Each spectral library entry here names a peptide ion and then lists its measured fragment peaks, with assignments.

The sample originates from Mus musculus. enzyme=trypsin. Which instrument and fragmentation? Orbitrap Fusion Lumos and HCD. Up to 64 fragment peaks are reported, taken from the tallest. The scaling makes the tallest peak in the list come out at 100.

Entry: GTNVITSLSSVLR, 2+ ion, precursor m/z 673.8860
120.081 27
141.066 5 b2-H2O
145.941 4
152.297 4
153.882 4
159.077 5 b2
159.091 5
166.086 28
175.119 9 y1
178.258 26
178.277 9
183.114 5
186.123 7
201.123 5
214.118 7
219.148 7
228.136 4
247.111 30
255.109 13 b3-H2O
255.320 5
258.146 5
267.149 30
273.091 5
273.119 25 b3
288.202 6 y2
295.145 12
326.177 5
327.166 7
344.193 22 a4
346.177 7
372.189 24 b4
409.188 12
440.247 7
470.287 8
561.338 16 y5
642.394 65
755.478 8
761.454 23 y7
777.468 6
842.511 14
862.499 83 y8
872.535 60
918.956 5
919.429 6
939.561 100
975.584 75 y9
985.505 5
1000.590 13
1053.598 24
1074.661 7 y10
1099.658 25
1167.420 5
1211.637 6
Certainty: almost certain, 99%